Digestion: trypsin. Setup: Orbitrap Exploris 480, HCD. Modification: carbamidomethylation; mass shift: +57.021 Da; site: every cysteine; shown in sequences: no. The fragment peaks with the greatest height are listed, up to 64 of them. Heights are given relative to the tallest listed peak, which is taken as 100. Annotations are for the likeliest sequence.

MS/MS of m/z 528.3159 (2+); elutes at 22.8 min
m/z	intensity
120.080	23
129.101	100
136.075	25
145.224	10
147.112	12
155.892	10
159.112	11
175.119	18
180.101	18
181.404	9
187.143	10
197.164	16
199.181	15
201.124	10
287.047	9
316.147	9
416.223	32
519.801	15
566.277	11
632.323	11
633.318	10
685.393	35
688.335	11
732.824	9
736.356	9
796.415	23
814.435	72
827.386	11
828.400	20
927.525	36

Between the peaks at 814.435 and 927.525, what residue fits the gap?
Observed difference: 113.090. Matching residue: leucine or isoleucine (L/I). Residue mass: 113.084.

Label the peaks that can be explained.
* 175.119 = y1
* 416.223 = y4
* 685.393 = y7
* 814.435 = y8
* 927.525 = y9
* 796.415 = y8-18
* 519.801 = prec-17^2

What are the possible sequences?
KLEGVIPGSR
Probability: 99%

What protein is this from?
MICOS complex subunit MIC60-2 (immt-2, Q9XXN2), residues 54 to 63.